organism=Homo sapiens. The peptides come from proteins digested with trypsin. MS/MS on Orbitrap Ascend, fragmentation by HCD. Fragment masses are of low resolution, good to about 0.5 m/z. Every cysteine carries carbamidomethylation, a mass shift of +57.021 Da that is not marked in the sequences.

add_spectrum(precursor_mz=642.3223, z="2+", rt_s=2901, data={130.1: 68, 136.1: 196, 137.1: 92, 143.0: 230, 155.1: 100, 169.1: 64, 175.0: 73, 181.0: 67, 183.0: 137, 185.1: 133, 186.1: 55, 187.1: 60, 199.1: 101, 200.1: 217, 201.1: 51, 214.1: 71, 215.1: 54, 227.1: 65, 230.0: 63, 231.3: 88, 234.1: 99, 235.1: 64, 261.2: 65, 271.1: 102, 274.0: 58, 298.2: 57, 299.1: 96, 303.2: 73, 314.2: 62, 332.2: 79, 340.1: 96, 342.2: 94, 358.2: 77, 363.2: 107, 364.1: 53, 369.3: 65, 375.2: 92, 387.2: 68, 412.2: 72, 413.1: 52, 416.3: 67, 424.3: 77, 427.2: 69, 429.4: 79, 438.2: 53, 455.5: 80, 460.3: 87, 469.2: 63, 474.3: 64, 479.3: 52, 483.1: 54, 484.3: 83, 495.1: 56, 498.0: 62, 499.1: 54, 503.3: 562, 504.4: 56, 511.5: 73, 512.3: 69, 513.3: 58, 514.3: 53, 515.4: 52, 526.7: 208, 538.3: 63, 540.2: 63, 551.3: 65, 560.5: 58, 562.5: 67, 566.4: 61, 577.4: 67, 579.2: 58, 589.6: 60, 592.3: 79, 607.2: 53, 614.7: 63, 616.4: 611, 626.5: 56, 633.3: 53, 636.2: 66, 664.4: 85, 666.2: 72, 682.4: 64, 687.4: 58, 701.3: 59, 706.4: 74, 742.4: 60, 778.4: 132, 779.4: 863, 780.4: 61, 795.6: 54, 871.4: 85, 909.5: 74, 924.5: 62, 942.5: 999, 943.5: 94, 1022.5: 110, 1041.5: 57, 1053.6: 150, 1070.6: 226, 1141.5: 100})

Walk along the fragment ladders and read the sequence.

Neutral precursor mass: 1282.630 Da, from m/z 642.3223 at charge 2+.

y series, C-terminal end first, starting from the mass of water plus a proton (19.018):
y? 185.1: +166.1 = unidentified residues
y? 332.2: +147.1 = F
y? 503.3: +171.1 = a gap, perhaps G + N
y? 616.4: +113.1 = L/I
y? 779.4: +163.0 = Y
y? 942.5: +163.1 = Y
y? 1070.6: +128.1 = K/Q
y? 1141.5: +70.9 = A
Subtracting the last y ion from MH+: 142.1 = a gap consistent with A + A

b series (read from the N-terminus; start 1.007, a proton):
b2 143.0: +142.0 = a gap consistent with A + A
b4 342.2: +199.2 = a gap, perhaps A + K/Q

These steps get as far as (142.0 Da)A(K/Q)YYL(171.1 Da)F(166.1 Da), leaving the gaps open. Each L may be isoleucine.

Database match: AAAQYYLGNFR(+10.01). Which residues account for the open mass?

142.0 = AA (calculated 142.074)
171.1 = GN (calculated 171.064)
166.1 = R(+10.01) (calculated 166.109)
Its calculated mass is 1282.633 Da, and the precursor gives 1282.630.

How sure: 99%
Annotation: y7 (942.5) | y6 (779.4) | y5 (616.4) | y4 (503.3) | b2 (143.0) | y8 (1070.6) | Y immonium (136.1) | y8-NH3 (1053.6) | y1 (185.1) | y9 (1141.5) | b4 (342.2) | y7 13C (943.5) | y2 (332.2) | y6 13C (780.4) | y4 13C (504.4)